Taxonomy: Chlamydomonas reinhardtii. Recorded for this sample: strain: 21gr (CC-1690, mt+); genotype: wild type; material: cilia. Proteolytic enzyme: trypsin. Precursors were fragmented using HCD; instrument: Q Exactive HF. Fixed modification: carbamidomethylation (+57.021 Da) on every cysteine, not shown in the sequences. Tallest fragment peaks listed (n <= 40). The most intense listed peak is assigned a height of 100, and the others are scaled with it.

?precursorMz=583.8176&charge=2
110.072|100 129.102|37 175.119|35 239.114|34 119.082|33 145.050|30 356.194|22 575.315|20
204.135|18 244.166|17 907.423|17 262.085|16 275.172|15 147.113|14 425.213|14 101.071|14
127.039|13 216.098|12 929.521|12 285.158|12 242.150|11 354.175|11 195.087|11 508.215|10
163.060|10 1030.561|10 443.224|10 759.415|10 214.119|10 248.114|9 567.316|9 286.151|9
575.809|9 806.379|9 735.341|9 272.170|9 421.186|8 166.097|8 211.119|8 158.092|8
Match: HTAVAAAAAQAGK
Confidence: 90%
Close rivals: none in contention
PTMs: none
Molecular formula: C49H83N17O16
Calculated mass: 1165.6204 Da
Error: +0.2 ppm
Matched intensity: 43%
Backbone bonds with an ion: 4 of 12
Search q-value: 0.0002
Source protein: Uncharacterized protein (CHLRE_09g400850v5, A0A2K3DCU6)
Position in protein: 7604-7616
Taxon: Chlamydomonas reinhardtii
Precursor neutral mass: 1165.621 Da
Ion assignments: 110.072 = Imm-H; 129.102 = y1-H2O; 239.114 = b2; 575.315 = parent-NH3++; 204.135 = y2; 275.172 = y3; 147.113 = y1; 101.071 = Imm-Q; 285.158 = int(AAAA); 242.150 = int(AVA); 214.119 = int(AAA); 211.119 = a2